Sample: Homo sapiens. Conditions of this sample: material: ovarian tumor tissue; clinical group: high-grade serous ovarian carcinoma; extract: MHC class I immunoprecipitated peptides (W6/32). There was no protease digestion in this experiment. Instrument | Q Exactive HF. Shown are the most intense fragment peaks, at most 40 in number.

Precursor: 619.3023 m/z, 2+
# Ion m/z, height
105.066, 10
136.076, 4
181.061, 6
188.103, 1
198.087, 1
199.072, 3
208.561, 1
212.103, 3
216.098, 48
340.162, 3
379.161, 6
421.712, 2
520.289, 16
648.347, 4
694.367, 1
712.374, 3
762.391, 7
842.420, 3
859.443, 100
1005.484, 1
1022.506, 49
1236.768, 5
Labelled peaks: 520.289 y4 | 648.347 y5 +Q | 762.391 y6 +N | 859.443 y7 +P | 1022.506 y8 +Y | 216.098 b2 +SQ | 379.161 b3 +Y | 842.420 y7-NH3 | 421.712 y7-NH3++ | 1005.484 y8-NH3 | 198.087 b2-H2O | 199.072 b2-NH3 | 188.103 a2 | 212.103 PN internal | 340.162 PNQ internal | 694.367 PNQPTR internal | 136.076 immonium Y
Candidates, best first:
  SQYPNQPTRF (99%)
Mass error: +1.1 ppm | Protein match: COUP transcription factor 2 (NR2F2, P24468) | Neutral mass: 1236.590 Da